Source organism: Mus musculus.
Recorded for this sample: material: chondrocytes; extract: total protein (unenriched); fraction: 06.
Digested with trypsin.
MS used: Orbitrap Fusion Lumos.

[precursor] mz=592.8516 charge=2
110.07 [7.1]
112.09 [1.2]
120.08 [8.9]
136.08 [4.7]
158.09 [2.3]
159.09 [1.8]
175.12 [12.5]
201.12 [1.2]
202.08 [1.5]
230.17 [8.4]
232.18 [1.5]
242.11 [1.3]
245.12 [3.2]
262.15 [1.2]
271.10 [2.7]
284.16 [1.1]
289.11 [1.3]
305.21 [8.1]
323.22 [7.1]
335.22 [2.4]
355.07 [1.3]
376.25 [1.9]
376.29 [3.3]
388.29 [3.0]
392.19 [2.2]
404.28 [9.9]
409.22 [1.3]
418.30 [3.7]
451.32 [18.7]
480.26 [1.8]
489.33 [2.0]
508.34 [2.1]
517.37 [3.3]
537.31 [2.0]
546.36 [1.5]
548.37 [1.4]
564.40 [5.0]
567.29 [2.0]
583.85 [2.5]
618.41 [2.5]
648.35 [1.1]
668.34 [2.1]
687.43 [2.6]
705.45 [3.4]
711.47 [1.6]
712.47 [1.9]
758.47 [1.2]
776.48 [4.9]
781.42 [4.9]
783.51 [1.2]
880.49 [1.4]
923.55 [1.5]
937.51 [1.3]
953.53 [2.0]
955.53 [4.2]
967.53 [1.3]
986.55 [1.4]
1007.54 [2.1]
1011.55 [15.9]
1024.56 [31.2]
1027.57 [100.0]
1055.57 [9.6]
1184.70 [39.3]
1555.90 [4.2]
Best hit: (tmtpro)-VLTSAFSR - 0.99
Modifications: a TMTpro tag on the N-terminus
Calculated mass: 1183.6886 Da
Precursor mass error: +0.1 ppm
Matched intensity: 32%
Cleavages seen: 7 of 7
Protein: N-terminal kinase-like protein (Scyl1, Q9EQC5)
Stretches of unproven order: none
Ion assignments: 1184.70: prec; 175.12: y1; 404.28: b1; 120.08: imm F; 305.21: cleaved tag; 776.48: b5; 781.42: y7; 705.45: b4; 376.29: a1; 517.37: b2; 245.12: y2-NH3; 687.43: b4-H2O; 583.85: prec-H2O^2+; 618.41: b3; 158.09: y1-NH3; 392.19: y3-NH3; 668.34: y6; 567.29: y5; 480.26: y4; 923.55: b6; 409.22: y3; 758.47: b5-H2O; 262.15: y2; 112.09: imm R-NH3